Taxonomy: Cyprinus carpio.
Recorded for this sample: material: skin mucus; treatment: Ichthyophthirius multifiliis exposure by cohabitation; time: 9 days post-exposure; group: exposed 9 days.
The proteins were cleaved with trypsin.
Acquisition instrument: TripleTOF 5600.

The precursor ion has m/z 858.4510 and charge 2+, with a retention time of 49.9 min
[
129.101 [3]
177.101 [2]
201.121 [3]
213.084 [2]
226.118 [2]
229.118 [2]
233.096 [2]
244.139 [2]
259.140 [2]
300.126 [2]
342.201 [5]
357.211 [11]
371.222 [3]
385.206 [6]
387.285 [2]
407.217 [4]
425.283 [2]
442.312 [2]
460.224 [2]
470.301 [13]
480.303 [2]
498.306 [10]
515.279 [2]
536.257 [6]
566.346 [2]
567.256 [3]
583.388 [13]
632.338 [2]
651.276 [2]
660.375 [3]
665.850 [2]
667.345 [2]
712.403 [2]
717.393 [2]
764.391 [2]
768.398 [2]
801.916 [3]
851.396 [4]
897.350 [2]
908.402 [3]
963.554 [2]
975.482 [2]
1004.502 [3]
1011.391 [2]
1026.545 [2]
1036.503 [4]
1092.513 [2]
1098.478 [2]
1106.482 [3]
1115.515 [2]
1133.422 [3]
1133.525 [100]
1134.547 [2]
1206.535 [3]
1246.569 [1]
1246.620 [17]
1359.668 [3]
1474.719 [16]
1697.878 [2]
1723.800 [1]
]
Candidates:
1. IKDLLPQGSIDEMTR, 99%
PTMs: none
Monoisotopic mass: 1714.8924 Da
Precursor error: -2.9 ppm
Precursor neutral mass: 1714.887 Da
Residues the ladder does not order: P6-Q7, S9-I10, E12-R15
Ions assigned: 536.257: y(4) | 651.276: y(5) +D | 851.396: y(7) +SI | 908.402: y(8) +G | 1133.525: y(10) +PQ | 567.256: y(10)++ | 1246.620: y(11) +L | 1359.668: y(12) +L | 1474.719: y(13) +D | 801.916: y(14)++ +K | 357.211: b(3) +IKD | 470.301: b(4) +L | 583.388: b(5) +L | 259.140: y(2)-NH3 | 1115.515: y(10)-H2O | 566.346: b(5)-NH3 | 226.118: int PQ | 229.118: int DL | 233.096: int MT | 342.201: int DLL